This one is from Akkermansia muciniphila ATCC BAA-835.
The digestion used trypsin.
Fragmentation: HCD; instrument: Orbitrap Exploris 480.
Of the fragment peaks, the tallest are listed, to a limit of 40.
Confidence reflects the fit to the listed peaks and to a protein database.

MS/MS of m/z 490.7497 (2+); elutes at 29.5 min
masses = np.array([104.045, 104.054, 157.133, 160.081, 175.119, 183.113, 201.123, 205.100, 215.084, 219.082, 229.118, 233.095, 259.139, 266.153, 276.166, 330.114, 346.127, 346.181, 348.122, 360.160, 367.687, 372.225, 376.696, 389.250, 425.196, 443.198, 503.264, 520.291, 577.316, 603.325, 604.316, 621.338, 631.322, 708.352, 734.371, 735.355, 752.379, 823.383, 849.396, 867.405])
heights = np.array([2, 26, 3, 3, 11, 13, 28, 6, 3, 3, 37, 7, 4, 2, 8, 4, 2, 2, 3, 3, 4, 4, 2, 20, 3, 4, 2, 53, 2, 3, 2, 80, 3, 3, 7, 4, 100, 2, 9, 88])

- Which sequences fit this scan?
  LDMTMLTR
Probability correct: 99%
Competing matches: none close

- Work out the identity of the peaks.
  752.38 = y6, 867.41 = y7, 621.34 = y5, 520.29 = y4, 229.12 = b2, 201.12 = a2, 104.05 = Imm-M, 389.25 = y3, 175.12 = y1, 849.40 = y7-H2O, 276.17 = y2, 233.10 = int. MT, 734.37 = y6-H2O, 205.10 = int. MT-CO, 367.69 = y6-H2O++, 259.14 = y2-NH3, 735.36 = y6-NH3, 443.20 = b4-H2O, 372.23 = y3-NH3, 330.11 = int. DMT-H2O, 360.16 = b3, 348.12 = int. DMT, 215.08 = int. MT-H2O, 603.33 = y5-H2O, 376.70 = y6++, 346.18 = int. TML, 503.26 = y4-NH3, 604.32 = y5-NH3